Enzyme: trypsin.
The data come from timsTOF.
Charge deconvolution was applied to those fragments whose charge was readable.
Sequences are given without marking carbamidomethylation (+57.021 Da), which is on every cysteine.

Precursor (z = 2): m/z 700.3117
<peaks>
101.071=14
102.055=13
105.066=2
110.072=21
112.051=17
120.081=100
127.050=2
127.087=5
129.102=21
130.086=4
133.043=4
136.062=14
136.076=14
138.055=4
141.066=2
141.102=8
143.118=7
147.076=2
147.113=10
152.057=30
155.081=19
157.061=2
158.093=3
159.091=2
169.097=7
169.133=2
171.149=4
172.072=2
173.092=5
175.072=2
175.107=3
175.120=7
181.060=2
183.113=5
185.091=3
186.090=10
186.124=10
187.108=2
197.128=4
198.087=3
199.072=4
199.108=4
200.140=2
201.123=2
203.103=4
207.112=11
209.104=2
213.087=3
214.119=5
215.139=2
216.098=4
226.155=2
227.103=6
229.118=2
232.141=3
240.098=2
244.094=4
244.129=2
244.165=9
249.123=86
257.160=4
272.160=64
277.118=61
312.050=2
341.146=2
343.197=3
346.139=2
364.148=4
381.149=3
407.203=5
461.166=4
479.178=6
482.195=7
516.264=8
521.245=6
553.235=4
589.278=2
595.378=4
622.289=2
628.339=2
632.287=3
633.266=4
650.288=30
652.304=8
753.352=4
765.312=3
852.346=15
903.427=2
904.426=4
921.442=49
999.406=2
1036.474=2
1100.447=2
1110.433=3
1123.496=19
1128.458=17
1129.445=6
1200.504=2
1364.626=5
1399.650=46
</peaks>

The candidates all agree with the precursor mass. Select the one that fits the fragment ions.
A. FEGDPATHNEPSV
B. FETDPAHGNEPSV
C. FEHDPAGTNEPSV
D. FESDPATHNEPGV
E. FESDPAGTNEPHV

D, namely FESDPATHNEPGV.

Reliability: confident, 99%
Peak assignments: 120.081 [immonium F], 249.123 [a2], 272.160 [y3], 277.118 [b2], 921.442 [y9], 650.288 [PATHNE internal], 110.072 [immonium H], 155.081 [PG internal], 1123.496 [y11], 1128.458 [b10], 102.055 [immonium E], 141.102 [PA-CO internal], 652.304 [y6], 482.195 [THNE internal], 169.097 [PA internal], 521.245 [PATHN internal], 479.178 [b4], 227.103 [EP internal], 173.092 [AT internal], 127.087 [PG-CO internal], 407.203 [PATH internal], 216.098 [NE-CO internal], 199.108 [EP-CO internal], 753.352 [y7], 461.166 [b4-H2O], 244.094 [NE internal], 364.148 [b3], 213.087 [DP internal], 381.149 [HNE internal], 185.091 [DP-CO internal], 175.107 [y2], 903.427 [y9-H2O], 999.406 [b9], 346.139 [b3-H2O], 1036.474 [y10], 341.146 [NEP internal]